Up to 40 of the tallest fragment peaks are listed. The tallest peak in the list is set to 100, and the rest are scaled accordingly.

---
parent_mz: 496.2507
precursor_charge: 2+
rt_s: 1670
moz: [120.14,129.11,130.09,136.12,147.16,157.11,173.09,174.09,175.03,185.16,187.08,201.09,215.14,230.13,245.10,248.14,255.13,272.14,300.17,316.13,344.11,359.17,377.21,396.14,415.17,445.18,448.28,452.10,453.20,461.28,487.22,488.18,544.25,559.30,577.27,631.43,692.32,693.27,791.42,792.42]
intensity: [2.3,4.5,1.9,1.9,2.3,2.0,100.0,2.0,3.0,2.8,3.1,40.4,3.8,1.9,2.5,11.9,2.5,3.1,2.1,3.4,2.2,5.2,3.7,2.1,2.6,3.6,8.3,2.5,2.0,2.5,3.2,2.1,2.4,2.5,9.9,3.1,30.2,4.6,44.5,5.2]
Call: SLVDEAETK (very high)
Mods: none
Calculated monoisotopic mass: 990.4870 Da
Precursor mass error: -0.1 ppm
Cleavages seen: 7 of 8
Annotation: y1 (147.16), y2 (248.14), y3 (377.21), y4 (448.28), y5 (577.27), y6 (692.32), y7 (791.42), b2 (201.09), b3 (300.17), b4 (415.17), b5 (544.25), y1-H2O (129.11), y2-H2O (230.13), y3-H2O (359.17), y5-H2O (559.30), a2 (173.09), a3 (272.14), precursor-H2O++ (487.22), y6 isotope (693.27), y7 isotope (792.42)

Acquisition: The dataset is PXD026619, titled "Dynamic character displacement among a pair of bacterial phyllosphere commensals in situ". The study covers Rhizobium sp. Leaf68 and Sphingomonas sp. Leaf257. Enzymatic digestion was performed using trypsin. Instrument and fragmentation method: Orbitrap Fusion, HCD. Expect fragment mass errors of up to 0.5 m/z.